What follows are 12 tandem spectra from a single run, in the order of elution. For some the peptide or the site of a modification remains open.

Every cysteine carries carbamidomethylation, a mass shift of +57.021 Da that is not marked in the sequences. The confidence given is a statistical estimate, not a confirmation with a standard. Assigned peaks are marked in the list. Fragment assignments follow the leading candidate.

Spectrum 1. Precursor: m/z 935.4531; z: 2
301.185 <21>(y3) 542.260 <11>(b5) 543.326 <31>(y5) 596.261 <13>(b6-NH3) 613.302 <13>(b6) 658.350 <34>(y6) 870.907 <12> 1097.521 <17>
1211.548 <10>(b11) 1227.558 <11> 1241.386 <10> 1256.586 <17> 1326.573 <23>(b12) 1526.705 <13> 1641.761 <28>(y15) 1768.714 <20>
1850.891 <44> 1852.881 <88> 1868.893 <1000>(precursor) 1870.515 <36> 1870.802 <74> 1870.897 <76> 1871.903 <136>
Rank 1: LNDAQAPKEEDN[+0.9840]NKPGK as its M+1 isotope (0.80)

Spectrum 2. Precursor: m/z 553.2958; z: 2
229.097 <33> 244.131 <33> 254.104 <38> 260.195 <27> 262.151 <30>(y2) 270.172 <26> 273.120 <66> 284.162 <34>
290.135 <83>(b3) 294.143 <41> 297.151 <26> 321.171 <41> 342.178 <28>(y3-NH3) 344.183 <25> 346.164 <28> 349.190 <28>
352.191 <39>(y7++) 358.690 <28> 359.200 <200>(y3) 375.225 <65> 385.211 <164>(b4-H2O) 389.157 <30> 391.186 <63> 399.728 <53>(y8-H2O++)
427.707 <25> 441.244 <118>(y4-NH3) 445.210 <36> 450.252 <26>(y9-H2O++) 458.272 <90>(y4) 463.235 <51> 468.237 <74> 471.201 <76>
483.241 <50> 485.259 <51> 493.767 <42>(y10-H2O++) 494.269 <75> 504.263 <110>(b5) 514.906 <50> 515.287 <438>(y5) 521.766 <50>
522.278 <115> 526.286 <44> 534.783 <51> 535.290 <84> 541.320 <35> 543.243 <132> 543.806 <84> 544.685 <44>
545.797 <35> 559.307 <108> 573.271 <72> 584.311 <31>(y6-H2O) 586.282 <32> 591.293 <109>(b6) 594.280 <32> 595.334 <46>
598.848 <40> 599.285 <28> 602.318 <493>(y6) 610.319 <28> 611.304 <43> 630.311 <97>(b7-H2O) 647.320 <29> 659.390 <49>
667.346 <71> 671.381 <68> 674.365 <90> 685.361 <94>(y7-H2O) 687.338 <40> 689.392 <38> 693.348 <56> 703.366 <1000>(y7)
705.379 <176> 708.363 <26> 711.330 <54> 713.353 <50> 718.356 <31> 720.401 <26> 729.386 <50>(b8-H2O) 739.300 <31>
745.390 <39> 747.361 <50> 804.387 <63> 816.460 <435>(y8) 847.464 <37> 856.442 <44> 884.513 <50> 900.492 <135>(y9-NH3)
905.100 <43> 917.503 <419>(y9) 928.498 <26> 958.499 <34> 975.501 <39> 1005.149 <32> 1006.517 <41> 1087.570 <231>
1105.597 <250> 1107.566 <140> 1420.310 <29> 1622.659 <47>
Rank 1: TSTLTSGVPSR (0.75)

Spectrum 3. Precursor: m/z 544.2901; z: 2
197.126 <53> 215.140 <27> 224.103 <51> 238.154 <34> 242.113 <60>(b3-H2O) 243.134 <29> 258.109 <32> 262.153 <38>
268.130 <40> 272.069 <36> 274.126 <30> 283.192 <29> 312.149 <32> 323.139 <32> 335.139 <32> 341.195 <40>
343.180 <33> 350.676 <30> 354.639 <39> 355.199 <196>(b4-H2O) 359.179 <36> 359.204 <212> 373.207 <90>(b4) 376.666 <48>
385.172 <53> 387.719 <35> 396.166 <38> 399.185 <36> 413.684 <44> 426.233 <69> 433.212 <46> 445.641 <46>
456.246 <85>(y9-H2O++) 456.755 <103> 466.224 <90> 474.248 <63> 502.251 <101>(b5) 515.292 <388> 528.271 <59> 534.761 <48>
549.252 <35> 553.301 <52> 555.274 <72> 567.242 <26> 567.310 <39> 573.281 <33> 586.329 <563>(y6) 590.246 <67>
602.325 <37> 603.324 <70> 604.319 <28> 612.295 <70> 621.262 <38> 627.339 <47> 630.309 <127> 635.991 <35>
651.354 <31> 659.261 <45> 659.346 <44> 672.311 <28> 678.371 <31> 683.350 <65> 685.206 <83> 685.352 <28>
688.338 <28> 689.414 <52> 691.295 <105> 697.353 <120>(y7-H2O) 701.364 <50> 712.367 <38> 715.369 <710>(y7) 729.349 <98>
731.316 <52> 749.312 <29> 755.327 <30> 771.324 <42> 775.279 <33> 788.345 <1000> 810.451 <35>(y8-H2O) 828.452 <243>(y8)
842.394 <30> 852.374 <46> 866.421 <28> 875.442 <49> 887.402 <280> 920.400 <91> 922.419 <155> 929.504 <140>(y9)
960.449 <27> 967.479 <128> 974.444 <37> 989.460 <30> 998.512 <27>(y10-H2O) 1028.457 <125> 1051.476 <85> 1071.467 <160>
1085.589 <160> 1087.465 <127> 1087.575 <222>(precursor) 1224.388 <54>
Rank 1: ASTLESGVPAR (0.40)

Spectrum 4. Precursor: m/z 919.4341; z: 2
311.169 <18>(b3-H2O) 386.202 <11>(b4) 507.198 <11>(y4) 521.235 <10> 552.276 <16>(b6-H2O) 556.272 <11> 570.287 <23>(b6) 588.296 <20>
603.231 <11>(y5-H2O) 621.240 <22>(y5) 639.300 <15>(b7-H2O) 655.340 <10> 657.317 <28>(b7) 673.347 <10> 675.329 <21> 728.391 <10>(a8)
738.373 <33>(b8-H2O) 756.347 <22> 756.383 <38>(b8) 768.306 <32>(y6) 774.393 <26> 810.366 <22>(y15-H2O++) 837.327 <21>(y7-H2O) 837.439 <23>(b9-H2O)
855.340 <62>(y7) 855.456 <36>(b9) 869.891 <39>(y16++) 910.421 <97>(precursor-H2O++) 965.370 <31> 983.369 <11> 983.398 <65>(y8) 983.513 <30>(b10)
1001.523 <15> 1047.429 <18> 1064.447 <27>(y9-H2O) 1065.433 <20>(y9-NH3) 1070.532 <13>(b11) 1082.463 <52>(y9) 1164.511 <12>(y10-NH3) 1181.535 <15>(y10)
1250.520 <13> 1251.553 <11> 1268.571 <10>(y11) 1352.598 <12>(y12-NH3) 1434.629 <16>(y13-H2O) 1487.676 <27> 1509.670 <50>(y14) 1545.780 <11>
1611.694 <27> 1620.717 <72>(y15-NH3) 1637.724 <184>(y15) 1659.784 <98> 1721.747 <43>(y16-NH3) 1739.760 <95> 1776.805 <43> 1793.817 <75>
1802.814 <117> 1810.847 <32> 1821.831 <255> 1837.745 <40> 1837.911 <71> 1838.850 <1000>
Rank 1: VTQGT[-18.0106]TSVVQSFNRGDC (0.60); else VTQGTT[-18.0106]SVVQSFNRGDC (0.30)
These differ only in where the modification sits.

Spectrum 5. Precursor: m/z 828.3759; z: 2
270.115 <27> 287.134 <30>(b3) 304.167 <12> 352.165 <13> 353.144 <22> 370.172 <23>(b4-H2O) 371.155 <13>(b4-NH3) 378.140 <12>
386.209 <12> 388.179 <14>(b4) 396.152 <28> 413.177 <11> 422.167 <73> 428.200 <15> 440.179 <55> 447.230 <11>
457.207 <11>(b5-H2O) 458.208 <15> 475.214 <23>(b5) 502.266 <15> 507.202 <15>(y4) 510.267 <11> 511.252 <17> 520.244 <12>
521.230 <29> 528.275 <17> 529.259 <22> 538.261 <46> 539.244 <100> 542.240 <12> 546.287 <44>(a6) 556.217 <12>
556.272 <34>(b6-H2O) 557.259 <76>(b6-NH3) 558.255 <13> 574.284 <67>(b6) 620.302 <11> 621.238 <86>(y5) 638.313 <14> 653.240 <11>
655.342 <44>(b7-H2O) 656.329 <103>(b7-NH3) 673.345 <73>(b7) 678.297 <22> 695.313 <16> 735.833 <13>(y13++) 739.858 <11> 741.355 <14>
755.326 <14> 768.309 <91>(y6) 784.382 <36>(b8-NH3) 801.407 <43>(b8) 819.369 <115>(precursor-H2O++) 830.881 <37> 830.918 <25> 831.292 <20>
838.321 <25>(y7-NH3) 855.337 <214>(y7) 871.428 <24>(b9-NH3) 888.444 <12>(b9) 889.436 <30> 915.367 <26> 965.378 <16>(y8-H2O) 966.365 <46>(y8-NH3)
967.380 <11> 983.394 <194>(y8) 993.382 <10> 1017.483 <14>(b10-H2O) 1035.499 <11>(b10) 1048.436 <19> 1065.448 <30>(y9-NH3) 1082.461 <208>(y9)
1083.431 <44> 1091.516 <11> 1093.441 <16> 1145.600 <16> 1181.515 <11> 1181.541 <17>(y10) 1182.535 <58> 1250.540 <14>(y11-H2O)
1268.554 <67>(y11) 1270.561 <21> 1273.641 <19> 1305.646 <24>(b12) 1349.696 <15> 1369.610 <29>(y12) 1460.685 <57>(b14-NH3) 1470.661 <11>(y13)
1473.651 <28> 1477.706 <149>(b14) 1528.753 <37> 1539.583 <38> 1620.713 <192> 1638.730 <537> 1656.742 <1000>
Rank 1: QGTTSVVQSFNRGDC (0.99)
Error: +0.2 ppm

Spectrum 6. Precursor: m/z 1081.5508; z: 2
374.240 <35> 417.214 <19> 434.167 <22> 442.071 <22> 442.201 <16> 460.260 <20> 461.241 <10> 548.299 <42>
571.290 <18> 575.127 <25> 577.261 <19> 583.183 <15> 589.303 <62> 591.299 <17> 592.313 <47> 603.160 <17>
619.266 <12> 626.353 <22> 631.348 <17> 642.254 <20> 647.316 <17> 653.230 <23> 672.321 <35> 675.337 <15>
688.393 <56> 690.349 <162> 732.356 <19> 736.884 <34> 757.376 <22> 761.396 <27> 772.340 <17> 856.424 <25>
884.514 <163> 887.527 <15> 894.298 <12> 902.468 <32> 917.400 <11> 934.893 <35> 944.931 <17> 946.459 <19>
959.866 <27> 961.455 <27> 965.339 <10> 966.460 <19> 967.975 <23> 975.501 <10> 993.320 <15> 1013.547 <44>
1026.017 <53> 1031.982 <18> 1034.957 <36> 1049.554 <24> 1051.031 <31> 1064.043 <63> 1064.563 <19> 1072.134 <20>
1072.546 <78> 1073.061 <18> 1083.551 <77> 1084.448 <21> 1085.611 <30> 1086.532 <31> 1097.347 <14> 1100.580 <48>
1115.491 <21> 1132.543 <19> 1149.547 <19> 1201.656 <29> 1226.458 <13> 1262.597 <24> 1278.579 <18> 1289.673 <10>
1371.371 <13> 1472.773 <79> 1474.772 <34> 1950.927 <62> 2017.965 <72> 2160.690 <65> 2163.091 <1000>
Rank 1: unidentified

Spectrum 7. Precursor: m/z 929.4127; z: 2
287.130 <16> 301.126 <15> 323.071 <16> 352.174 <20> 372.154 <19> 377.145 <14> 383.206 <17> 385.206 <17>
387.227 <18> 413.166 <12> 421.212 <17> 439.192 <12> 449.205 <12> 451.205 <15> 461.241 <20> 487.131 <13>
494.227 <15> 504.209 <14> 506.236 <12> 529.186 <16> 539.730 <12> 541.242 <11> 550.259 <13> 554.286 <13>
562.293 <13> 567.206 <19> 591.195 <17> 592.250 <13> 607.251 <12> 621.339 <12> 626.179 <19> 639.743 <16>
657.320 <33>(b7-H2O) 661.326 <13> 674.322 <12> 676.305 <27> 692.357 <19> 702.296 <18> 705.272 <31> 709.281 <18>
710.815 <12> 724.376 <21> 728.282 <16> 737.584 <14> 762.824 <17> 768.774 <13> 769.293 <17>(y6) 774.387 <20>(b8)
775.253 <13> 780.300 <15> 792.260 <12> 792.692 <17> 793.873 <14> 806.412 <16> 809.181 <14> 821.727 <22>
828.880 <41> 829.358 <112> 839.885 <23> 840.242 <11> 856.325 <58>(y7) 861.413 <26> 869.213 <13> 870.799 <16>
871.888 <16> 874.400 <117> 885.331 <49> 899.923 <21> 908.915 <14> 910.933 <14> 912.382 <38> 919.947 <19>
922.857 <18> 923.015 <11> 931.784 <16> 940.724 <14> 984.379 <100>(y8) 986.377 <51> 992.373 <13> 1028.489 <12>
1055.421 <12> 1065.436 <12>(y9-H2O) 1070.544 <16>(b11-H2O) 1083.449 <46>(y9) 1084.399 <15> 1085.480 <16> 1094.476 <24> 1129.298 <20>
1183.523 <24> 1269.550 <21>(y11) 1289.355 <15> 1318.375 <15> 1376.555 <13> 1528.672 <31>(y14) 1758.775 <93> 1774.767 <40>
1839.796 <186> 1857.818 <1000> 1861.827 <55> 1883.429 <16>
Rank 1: VTQGTTSVVQSFN[+0.9840]RGDC as its M+1 isotope (0.50); else VTQ[+0.9840]GTTSVVQSFN[+0.9840]RGDC (0.40)
A deamidated peptide is hard to tell from a heavier isotope of the unmodified one.

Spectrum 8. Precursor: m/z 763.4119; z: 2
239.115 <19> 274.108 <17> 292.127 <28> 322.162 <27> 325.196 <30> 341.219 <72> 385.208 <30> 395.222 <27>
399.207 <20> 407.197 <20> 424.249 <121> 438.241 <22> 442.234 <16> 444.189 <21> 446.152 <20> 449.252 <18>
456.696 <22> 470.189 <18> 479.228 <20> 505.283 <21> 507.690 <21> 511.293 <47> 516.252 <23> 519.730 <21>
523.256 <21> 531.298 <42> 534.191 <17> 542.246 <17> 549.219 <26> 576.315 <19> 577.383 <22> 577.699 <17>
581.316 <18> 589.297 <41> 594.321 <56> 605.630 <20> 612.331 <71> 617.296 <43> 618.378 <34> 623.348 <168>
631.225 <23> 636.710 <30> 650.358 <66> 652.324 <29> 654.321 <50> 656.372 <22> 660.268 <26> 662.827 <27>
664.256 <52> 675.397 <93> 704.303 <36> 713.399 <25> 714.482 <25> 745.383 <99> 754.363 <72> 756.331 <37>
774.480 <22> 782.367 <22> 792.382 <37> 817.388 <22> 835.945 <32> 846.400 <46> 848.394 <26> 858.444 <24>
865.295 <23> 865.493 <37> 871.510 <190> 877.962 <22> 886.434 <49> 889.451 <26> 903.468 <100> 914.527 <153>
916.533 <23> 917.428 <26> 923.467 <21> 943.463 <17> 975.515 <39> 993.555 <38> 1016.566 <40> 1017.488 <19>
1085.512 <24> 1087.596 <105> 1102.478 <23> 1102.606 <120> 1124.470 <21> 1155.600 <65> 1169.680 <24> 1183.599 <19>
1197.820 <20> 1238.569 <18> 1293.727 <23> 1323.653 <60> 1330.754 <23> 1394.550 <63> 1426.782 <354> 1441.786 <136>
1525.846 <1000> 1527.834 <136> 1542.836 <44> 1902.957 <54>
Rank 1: unidentified

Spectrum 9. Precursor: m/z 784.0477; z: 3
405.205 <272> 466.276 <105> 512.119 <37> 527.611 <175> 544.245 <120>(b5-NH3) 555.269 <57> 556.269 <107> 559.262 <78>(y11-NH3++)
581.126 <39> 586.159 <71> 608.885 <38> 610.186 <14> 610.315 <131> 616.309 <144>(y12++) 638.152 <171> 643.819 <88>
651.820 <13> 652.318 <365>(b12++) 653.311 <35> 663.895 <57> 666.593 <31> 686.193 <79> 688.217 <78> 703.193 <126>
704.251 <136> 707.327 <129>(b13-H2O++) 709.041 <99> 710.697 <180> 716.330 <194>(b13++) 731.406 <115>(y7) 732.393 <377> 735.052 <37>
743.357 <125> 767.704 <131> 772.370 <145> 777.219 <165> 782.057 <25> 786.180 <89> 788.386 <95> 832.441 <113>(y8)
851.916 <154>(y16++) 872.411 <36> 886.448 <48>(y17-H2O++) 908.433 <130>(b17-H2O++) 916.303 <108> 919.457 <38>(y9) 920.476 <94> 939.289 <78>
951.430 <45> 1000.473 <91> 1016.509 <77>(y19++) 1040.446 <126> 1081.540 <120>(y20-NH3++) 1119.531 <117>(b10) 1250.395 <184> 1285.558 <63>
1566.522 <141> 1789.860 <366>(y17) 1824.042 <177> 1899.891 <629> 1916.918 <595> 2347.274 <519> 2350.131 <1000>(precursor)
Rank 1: NGFIQ[+0.9840]SLKDDPSQSTN[+0.9840]VLGEAK (0.20); else N[+0.9840]GFIQSLKDDPSQSTN[+0.9840]VLGEAK (0.15)
These differ only in where the modification sits.

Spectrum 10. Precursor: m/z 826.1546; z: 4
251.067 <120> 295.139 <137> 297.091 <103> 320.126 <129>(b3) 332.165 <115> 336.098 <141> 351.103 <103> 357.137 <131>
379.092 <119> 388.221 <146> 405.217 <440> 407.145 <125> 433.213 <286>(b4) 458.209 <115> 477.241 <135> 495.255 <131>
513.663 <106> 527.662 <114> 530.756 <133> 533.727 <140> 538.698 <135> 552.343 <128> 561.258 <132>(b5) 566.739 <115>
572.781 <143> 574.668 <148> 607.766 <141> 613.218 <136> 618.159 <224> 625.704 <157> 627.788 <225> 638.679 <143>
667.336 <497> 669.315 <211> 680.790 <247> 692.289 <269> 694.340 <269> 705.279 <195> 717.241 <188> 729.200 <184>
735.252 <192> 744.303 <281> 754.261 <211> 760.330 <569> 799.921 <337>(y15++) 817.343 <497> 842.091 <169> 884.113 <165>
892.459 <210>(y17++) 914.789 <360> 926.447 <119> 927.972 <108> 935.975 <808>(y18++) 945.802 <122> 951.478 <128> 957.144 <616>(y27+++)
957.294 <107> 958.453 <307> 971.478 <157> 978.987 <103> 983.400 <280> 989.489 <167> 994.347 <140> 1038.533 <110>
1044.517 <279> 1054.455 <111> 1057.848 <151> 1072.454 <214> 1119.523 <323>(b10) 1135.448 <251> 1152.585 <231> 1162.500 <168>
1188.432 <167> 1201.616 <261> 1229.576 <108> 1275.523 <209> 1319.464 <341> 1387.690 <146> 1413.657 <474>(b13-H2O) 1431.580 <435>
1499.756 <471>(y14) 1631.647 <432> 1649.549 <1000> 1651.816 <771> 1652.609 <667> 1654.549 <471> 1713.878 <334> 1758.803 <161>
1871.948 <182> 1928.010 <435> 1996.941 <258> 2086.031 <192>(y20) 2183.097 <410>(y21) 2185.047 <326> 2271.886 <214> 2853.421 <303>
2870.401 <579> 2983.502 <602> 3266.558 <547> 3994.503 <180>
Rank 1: N[+0.9840]GFIQSLKDDPSQSANVLGEAQ[+0.9840]KLNDSQAPK (0.30); else N[+0.9840]GFIQSLKDDPSQSANVLGEAQKLN[+0.9840]DSQAPK (0.25); else N[+0.9840]GFIQSLKDDPSQSANVLGEAQKLNDSQ[+0.9840]APK (0.20)
These differ only in where the modification sits.

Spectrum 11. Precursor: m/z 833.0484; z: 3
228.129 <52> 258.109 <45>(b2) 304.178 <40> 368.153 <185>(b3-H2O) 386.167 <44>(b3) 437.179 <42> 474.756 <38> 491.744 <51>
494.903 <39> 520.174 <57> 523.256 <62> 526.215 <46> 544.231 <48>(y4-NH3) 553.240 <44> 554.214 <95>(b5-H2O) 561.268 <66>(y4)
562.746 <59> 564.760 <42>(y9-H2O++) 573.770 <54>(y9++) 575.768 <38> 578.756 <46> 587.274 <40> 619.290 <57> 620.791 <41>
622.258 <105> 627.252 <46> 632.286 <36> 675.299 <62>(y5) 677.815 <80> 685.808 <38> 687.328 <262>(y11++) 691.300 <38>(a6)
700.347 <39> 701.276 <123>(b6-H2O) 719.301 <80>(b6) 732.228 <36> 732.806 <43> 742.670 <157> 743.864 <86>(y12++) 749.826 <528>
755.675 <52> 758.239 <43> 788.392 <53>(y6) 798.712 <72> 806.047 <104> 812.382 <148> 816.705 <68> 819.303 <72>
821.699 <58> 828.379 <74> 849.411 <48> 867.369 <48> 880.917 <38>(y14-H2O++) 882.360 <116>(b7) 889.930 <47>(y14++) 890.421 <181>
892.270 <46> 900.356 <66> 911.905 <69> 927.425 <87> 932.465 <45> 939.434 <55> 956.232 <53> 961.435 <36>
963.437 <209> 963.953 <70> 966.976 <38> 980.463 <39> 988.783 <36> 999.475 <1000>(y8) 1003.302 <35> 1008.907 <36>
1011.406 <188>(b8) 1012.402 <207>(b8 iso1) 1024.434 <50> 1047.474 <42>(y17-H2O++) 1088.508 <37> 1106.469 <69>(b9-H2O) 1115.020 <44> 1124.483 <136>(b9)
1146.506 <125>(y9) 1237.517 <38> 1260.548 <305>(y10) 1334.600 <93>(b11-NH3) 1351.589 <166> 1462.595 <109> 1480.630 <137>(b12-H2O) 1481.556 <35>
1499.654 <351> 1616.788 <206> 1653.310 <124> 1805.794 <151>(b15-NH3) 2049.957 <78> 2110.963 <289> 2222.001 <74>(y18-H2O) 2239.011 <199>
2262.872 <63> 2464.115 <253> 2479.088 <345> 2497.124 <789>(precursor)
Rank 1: EQQN[+0.9840]AFYEILNM[+15.9949]PNLNEEQR (0.90)
Error: +0.3 ppm
Species: Staphylococcus aureus

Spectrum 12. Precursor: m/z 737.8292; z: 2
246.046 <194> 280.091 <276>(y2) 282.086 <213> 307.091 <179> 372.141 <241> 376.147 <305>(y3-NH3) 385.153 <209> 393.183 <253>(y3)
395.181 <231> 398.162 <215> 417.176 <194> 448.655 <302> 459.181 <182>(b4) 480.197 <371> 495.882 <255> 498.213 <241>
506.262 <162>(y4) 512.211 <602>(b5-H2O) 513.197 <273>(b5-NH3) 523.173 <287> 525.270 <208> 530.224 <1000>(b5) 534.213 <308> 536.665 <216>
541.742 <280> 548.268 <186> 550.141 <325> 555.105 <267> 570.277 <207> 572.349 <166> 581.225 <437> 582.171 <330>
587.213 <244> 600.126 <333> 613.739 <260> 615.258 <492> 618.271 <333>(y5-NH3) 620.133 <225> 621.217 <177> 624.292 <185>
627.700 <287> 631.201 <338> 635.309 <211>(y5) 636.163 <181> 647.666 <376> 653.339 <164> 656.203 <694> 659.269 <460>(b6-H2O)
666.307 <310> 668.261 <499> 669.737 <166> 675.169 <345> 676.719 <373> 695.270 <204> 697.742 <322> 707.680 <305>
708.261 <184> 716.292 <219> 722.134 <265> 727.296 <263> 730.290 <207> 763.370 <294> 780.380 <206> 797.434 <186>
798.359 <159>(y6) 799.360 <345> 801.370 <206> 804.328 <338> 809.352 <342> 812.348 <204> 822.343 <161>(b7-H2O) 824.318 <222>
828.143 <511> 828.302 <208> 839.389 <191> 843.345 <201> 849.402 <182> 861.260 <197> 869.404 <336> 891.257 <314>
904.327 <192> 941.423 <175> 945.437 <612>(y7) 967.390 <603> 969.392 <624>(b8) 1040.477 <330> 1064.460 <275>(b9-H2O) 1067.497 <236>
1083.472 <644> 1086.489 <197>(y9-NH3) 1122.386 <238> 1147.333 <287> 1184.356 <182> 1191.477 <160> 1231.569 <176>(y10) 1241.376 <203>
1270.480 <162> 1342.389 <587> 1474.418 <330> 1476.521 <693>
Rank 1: DQQSAFYEILNM[+15.9949] (0.99)
Error: -0.5 ppm
Species: Staphylococcus aureus

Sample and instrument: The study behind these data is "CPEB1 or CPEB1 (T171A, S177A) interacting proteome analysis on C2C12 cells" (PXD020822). The sample analysed here came from Mus musculus. Protease: trypsin. Instrument | timsTOF Pro.